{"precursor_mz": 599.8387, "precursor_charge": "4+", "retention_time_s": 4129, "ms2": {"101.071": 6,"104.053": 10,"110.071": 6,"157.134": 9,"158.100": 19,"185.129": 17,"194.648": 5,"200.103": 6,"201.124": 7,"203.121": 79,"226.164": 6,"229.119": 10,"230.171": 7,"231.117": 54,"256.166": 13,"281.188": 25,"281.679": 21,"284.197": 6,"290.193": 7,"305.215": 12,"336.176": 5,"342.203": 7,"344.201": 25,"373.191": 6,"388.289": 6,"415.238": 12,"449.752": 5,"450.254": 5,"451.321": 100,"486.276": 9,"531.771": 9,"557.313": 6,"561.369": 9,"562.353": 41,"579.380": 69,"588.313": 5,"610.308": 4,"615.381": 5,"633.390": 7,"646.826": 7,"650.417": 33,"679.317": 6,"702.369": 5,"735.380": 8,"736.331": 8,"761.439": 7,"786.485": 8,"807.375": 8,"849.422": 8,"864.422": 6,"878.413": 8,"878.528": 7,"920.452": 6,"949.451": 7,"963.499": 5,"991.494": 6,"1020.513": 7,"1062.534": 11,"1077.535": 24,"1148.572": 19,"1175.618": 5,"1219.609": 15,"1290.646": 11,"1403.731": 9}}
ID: MVLAAAGGVEHQQLLDLAQK(tmtpro)
Reliability: 0.99
Lower-ranked matches: none
Molecular formula: C99[13C]7H179N27[15N]2O31S
Monoisotopic mass: 2395.3218 Da
Intensity explained: 67%
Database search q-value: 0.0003
Species: Mus musculus
Measured neutral mass: 2395.326 Da
Peak annotations: 101.07 (Q immonium) | 104.05 (M immonium) | 110.07 (H immonium) | 157.13 (int LA-CO) | 185.13 (int LA) | 200.10 (int AQ) | 201.12 (int VE-CO) | 203.12 (a2) | 226.16 (y1^2) | 229.12 (int VE) | 231.12 (b2) | 256.17 (int LAA) | 281.68 (y2-NH3^2) | 284.20 (int VLA) | 290.19 (y2^2) | 305.22 (cleaved tag) | 342.20 (int LLD) | 344.20 (b3) | 415.24 (b4) | 451.32 (y1) | 486.28 (b5) | 557.31 (b6) | 561.37 (y2-H2O) | 562.35 (y2-NH3) | 579.38 (y2) | 633.39 (y3-NH3) | 646.83 (b13^2) | 650.42 (y3) | 878.53 (y5)

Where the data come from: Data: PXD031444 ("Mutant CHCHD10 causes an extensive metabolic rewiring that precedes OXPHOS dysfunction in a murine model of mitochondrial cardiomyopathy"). Sample: Mus musculus. Sample conditions: material: heart. Protease for the digest: trypsin. The fragmentation method was HCD, and the measurements were made on Orbitrap Fusion Lumos.